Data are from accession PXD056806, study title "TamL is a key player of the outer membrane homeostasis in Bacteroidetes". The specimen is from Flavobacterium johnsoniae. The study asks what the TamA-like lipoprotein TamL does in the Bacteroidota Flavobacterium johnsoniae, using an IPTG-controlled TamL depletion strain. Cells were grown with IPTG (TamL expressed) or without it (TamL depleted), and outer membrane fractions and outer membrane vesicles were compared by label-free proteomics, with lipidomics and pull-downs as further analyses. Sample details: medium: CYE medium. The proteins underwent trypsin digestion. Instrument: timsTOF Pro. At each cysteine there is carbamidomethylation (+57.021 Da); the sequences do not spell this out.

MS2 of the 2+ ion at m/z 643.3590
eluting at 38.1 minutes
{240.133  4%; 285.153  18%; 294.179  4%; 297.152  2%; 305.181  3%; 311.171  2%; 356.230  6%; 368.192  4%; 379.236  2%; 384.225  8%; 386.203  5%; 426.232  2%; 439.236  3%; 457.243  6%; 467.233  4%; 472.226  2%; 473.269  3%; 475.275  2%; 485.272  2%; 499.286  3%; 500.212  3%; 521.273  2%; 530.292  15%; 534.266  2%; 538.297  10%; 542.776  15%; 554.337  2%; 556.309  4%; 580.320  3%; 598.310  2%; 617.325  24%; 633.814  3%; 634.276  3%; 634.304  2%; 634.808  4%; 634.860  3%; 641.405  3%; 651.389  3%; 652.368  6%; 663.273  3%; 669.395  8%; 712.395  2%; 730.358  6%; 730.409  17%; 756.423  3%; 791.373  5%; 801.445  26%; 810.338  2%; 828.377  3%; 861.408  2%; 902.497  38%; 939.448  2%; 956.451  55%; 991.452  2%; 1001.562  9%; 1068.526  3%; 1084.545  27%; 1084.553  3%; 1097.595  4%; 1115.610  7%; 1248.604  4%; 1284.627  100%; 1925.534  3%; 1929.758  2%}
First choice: AVNVTAISGPATGK
How sure: 99%
Molecular formula: C55H96N16O19
Mass error: -0.2 ppm
Bonds covered: 9 of 13
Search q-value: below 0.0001
Protein: Hypothetical lipoprotein (Fjoh_3417, A5FEE3)
Organism: Flavobacterium johnsoniae
Measured neutral mass: 1284.703 Da
What each peak is: b3 = 285.15; y3 = 305.18; a4 = 356.23; b4 = 384.23; int(NVTA) = 386.20; y5 = 473.27; b5 = 485.27; y6 = 530.29; b6-H2O = 538.30; b6 = 556.31; y7 = 617.33; b7-H2O = 651.39; b7-NH3 = 652.37; b7 = 669.40; y8-H2O = 712.40; y8 = 730.41; b8 = 756.42; y9 = 801.45; y10 = 902.50; y11 = 1001.56; y12-H2O = 1097.60; y12 = 1115.61
Another precursor seems to contribute: AEKPESWYFK (2+), giving y2 = 294.18; b4 = 426.23; y3 = 457.24; y5 = 730.36; y7 = 956.45; b8 = 991.45; y8 = 1084.55